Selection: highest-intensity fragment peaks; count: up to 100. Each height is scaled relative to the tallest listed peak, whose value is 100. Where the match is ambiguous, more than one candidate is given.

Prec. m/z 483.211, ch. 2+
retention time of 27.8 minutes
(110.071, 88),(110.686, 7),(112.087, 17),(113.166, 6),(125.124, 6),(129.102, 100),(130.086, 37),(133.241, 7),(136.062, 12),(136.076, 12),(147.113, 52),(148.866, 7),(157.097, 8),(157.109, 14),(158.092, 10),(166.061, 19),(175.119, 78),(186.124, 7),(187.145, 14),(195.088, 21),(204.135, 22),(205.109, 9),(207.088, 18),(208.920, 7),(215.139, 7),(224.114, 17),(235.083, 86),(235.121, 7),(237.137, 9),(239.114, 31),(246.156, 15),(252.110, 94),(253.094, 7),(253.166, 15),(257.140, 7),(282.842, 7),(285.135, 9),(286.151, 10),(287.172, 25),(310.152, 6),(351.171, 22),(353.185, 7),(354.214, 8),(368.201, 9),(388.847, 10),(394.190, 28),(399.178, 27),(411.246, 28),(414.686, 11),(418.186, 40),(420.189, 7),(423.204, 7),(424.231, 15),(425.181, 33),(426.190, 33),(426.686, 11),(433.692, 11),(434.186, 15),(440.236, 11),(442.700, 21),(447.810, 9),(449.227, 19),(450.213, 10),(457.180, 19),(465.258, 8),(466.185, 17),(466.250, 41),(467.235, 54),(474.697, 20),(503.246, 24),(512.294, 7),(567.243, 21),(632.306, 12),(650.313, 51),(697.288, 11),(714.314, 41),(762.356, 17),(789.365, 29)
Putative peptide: NHFSEM(ox)GK
Confidence: very strong
Other candidates: none
Modified residues: oxidation on M6 | Elemental formula: C40H60N12O14S | Explained intensity: 48% | Backbone bonds with an ion: 6 of 7 | Species: Dehalobacter restrictus | Neutral mass: 964.407 Da | Peptide ends: one end was not made by the enzyme | Residues the ladder does not order: S4-E5
Fragment assignments: 147.11: y1, 204.14: y2, 351.17: y3, 567.24: y5, 714.31: y6, 426.19: y7++, 252.11: b2, 399.18: b3, 129.10: y1-H2O, 130.09: y1-NH3, 186.12: y2-H2O, 287.17: y3-CH4SO, 503.25: y5-CH4SO, 650.31: y6-CH4SO, 697.29: y6-NH3, 394.19: y7-CH4SO++, 235.08: b2-NH3, 224.11: a2, 474.70: precursor-NH3++, 110.07: imm H

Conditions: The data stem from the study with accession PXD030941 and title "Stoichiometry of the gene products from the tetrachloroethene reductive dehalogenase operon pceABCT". The sample originates from Dehalobacter restrictus. Peptides were generated by digestion with trypsin. The peptide ions were fragmented by HCD; the mass spectrometer was Orbitrap Exploris 480.